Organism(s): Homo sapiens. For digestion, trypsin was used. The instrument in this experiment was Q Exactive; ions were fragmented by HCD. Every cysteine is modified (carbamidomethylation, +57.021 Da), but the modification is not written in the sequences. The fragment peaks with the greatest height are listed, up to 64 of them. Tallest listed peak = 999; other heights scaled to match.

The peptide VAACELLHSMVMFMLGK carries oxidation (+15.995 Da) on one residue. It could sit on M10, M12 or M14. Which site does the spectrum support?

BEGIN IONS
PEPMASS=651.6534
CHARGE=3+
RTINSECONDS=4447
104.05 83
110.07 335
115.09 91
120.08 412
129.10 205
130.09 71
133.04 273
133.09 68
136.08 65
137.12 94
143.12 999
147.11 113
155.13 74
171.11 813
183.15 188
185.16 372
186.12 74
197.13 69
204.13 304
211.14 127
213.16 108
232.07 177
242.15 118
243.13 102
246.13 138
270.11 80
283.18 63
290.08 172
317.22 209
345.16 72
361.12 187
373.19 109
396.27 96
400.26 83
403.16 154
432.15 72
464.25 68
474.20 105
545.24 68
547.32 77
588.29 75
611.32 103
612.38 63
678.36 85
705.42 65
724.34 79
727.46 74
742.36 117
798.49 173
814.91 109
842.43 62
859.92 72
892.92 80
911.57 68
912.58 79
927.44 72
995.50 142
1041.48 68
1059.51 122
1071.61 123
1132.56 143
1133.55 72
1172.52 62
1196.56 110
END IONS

ion(s): y4 at 464.25 and y5 at 611.32 | fits: M14 | does not fit: M12. There is a fit between y4 at 464.25, y5 at 611.32 and y6 at 742.36 and M14, and none between y4 at 464.25, y5 at 611.32 and y6 at 742.36 and M10. M14 is the site: VAACELLHSMVMFM(+15.99)LGK.

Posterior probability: 0.98
Fragment ions: a2 at 143.12; b2 at 171.11; Imm-F at 120.08; Imm-H at 110.07; y2 at 204.13; Imm-C(cam) at 133.04; y3 at 317.22; y1-H2O at 129.10; ACE internal at 361.12; AC internal at 232.07; CE internal at 290.08; CEL internal at 403.16; y10-CH4SO at 1132.56; y9-CH4SO at 995.50; y9 at 1059.51; b3 at 242.15; y6 at 742.36; y1 at 147.11; y10 at 1196.56; ACEL internal at 474.20; y5 at 611.32; EL internal at 243.13; y6-CH4SO at 678.36; y4-CH4SO at 400.26; Imm-M at 104.05; y5-CH4SO at 547.32; y2-H2O at 186.12; AACE internal at 432.15; y16²⁺ at 927.44; y1-NH3 at 130.09; y4 at 464.25